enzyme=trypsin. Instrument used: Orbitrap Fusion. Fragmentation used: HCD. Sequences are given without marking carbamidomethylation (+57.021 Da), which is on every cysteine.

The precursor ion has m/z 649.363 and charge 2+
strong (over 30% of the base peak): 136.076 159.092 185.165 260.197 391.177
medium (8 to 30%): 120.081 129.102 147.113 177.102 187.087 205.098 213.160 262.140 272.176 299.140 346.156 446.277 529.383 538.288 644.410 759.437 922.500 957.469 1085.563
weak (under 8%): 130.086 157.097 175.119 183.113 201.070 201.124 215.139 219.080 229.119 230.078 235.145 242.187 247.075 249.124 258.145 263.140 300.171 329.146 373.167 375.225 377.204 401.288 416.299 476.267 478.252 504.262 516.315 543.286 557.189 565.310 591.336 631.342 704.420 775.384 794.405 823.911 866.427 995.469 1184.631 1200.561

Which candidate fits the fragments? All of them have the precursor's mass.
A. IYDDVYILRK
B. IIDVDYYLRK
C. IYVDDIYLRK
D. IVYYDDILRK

Option D.

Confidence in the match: 98%
Labelled peaks: a2+ at 185.165 | imm. Y at 136.076 | y8+ at 1085.563 | y7+ at 922.500 | y1+ at 147.113 | b2+ at 213.160 | y6+ at 759.437 | y1-H2O+ at 129.102 | y5+ at 644.410 | y4+ at 529.383 | y1-NH3+ at 130.086 | y9+ at 1184.631 | internal YYDD at 557.189 | y3+ at 416.299 | y8++ at 543.286